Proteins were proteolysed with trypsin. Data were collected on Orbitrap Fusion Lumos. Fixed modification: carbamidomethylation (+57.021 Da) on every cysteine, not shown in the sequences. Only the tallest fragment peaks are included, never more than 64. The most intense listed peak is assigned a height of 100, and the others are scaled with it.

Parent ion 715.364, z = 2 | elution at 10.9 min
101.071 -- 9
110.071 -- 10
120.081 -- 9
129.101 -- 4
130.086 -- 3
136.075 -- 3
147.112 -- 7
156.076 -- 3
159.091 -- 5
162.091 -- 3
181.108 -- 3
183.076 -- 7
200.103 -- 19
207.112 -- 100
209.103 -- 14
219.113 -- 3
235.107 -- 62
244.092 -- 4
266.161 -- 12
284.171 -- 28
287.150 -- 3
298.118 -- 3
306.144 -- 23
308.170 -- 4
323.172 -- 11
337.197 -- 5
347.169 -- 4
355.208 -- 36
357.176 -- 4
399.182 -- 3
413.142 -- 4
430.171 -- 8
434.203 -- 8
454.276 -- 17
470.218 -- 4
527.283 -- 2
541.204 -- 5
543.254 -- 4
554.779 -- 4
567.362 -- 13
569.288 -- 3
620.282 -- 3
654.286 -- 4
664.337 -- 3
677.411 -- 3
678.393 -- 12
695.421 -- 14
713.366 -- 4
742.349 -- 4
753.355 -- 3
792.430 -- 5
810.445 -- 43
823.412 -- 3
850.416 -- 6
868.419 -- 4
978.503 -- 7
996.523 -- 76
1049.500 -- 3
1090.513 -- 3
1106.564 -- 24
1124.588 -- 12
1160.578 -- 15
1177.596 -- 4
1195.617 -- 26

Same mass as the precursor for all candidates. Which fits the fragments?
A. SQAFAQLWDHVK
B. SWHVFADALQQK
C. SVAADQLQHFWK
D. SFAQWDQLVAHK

D fits best.

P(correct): 99%
Identified fragments: 101.071 Q immonium; 110.071 H immonium; 120.081 F immonium; 129.101 y1-H2O; 130.086 y1-NH3; 147.112 y1; 159.091 W immonium; 181.108 internal AH-CO; 200.103 internal AQ; 207.112 a2; 209.103 internal AH; 219.113 internal FA; 235.107 b2; 244.092 internal DQ; 266.161 y2-H2O; 284.171 y2; 306.144 b3; 308.170 internal VAH; 337.197 y3-H2O; 347.169 internal FAQ; 355.208 y3; 357.176 internal DQL; 430.171 internal QWD; 434.203 b4; 454.276 y4; 543.254 internal WDQL; 567.362 y5; 620.282 b5; 678.393 y6-NH3; 695.421 y6; 792.430 y7-H2O; 810.445 y7; 996.523 y8; 1106.564 y9-H2O; 1124.588 y9; 1195.617 y10